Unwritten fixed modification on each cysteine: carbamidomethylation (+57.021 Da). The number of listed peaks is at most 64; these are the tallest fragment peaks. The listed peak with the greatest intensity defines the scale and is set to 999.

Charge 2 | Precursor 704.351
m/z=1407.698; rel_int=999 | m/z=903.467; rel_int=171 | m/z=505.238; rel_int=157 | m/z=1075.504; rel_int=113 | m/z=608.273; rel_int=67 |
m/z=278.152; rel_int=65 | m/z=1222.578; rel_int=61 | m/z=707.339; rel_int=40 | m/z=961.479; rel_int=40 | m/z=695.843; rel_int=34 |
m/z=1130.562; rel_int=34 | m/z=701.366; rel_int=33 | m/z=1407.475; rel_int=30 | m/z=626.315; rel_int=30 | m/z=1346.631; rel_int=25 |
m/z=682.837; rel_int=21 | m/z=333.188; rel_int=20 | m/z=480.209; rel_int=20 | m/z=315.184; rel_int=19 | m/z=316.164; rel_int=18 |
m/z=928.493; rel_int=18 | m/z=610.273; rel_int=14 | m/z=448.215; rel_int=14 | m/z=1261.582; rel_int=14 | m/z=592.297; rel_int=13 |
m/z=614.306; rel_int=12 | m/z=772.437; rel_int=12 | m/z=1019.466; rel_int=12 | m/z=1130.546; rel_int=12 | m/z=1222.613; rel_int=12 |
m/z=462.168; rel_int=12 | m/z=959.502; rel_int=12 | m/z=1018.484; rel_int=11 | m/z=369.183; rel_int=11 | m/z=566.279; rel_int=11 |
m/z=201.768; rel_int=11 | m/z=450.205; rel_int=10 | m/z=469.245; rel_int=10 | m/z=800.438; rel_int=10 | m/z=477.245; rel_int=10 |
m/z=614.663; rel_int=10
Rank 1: KFNDPVVQADM[Oxidation]K (secure)
Calculated mass: 1406.6864 Da
Matched intensity: 71%
Protein match: Heat shock 70 kDa protein 1-like (HSPA1L, P34931)
Neutral mass: 1406.687 Da
Annotated peaks:
m/z=1407.698; rel_int=999; label=precursor+ | m/z=903.467; rel_int=171; label=y8+ | m/z=505.238; rel_int=157; label=b4+ | m/z=1075.504; rel_int=113; label=unknown | m/z=608.273; rel_int=67; label=y5+ |
m/z=278.152; rel_int=65; label=unknown | m/z=1222.578; rel_int=61; label=unknown | m/z=707.339; rel_int=40; label=y6+ | m/z=961.479; rel_int=40; label=unknown | m/z=695.843; rel_int=34; label=precursor-NH3++ |
m/z=1130.562; rel_int=34; label=unknown | m/z=701.366; rel_int=33; label=b6+ | m/z=1407.475; rel_int=30; label=unknown | m/z=626.315; rel_int=30; label=unknown | m/z=1346.631; rel_int=25; label=unknown |
m/z=682.837; rel_int=21; label=unknown | m/z=333.188; rel_int=20; label=unknown | m/z=480.209; rel_int=20; label=y4+ | m/z=315.184; rel_int=19; label=unknown | m/z=316.164; rel_int=18; label=unknown |
m/z=928.493; rel_int=18; label=b8+ | m/z=610.273; rel_int=14; label=unknown | m/z=448.215; rel_int=14; label=unknown | m/z=1261.582; rel_int=14; label=b11+ | m/z=592.297; rel_int=13; label=unknown |
m/z=614.306; rel_int=12; label=unknown | m/z=772.437; rel_int=12; label=a7+ | m/z=1019.466; rel_int=12; label=unknown | m/z=1130.546; rel_int=12; label=unknown | m/z=1222.613; rel_int=12; label=unknown |
m/z=462.168; rel_int=12; label=internal QADM[Oxidation] | m/z=959.502; rel_int=12; label=unknown | m/z=1018.484; rel_int=11; label=y9+ | m/z=369.183; rel_int=11; label=unknown | m/z=566.279; rel_int=11; label=unknown |
m/z=201.768; rel_int=11; label=unknown | m/z=450.205; rel_int=10; label=unknown | m/z=469.245; rel_int=10; label=unknown | m/z=800.438; rel_int=10; label=b7+ | m/z=477.245; rel_int=10; label=a4+ |
m/z=614.663; rel_int=10; label=unknown

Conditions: The sample material stems from Homo sapiens. Sample details: strain: FreeStyle 293-F; material: cells; treatment: vehicle (DMSO); time: 10 min. Proteins were digested with trypsin.